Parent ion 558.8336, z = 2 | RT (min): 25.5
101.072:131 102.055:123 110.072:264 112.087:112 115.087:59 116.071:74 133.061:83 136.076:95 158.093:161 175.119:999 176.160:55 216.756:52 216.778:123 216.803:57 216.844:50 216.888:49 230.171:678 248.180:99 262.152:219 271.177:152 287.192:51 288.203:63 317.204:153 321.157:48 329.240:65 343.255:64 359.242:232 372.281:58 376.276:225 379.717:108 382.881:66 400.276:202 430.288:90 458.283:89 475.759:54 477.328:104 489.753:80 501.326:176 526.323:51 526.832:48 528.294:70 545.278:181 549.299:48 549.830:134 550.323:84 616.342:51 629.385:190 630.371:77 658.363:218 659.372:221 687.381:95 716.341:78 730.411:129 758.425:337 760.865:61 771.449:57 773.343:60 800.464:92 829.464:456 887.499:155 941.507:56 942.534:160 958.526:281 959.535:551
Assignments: 175.12 -> y1+, 288.20 -> y2+, 359.24 -> y3+, 616.34 -> y5+, 687.38 -> y6+, 800.46 -> y7+, 317.20 -> b1+, 430.29 -> b2+, 501.33 -> b3+, 629.39 -> b4+, 758.43 -> b5+, 829.46 -> b6+, 942.53 -> b7+, 158.09 -> y1-NH3+, 271.18 -> y2-NH3+, 549.83 -> precursor-H2O++, 550.32 -> precursor-NH3++, 101.07 -> imm. Q, 102.06 -> imm. E, 112.09 -> imm. R-NH3, 230.17 -> intact tag
Peptide candidates:
  [TMT6plex]-SLAQEALR (confidence 99%)
Modifications: a TMT 6/10/11-plex tag on the N-terminus; Elemental formula: C45[13C]4H86N13[15N]O15; Calculated monoisotopic mass: 1115.6502 Da; Cleavages seen: 7 of 7; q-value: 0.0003; Measured neutral mass: 1115.653 Da; Residues the ladder does not order: none

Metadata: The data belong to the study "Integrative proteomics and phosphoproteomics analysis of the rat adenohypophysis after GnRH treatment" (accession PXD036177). The analysed material came from Rattus norvegicus. Sample details: material: adenohypophysis; multiplexed conditions: negative control and GnRH (gonadorelin) treated. enzyme=trypsin. Instrument = Q Exactive HF; fragmentation = HCD.